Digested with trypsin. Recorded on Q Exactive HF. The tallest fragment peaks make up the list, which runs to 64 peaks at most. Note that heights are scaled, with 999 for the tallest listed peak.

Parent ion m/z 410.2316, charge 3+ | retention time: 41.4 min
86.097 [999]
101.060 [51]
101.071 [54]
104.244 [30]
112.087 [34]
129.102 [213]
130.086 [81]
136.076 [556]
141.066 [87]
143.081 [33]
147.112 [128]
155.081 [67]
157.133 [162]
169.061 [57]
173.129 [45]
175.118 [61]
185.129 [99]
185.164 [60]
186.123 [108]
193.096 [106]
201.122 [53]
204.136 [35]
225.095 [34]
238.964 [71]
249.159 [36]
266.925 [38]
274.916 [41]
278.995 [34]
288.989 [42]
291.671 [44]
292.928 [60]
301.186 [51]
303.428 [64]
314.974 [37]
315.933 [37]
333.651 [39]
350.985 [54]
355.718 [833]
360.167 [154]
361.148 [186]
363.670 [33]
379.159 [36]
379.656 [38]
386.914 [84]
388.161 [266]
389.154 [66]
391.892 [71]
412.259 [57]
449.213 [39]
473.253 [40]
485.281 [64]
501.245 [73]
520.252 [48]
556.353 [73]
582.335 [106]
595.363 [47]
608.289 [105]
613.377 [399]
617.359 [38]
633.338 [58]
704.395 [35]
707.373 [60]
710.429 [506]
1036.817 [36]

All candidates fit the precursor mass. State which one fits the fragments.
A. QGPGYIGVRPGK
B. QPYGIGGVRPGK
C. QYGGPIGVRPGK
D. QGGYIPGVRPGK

Candidate D. In terms of matched b and y ions, the counts are 5 for A, 5 for B, 6 for C and 8 for D.

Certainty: almost certain
Annotation: 147.112 = y1, 204.136 = y2, 301.186 = y3, 556.353 = y5, 613.377 = y6, 710.429 = y7, 355.718 = y7(2+), 412.259 = y8(2+), 129.102 = y1-H2O, 130.086 = y1-NH3, 186.123 = y2-H2O, 485.281 = y9-NH3(2+), 169.061 = b2-NH3, 225.095 = b3-H2O, 388.161 = b4-H2O, 501.245 = b5-H2O, 101.071 = a1, 155.081 = int PG, 86.097 = imm. L/I, 112.087 = imm. R-NH3, 136.076 = imm. Y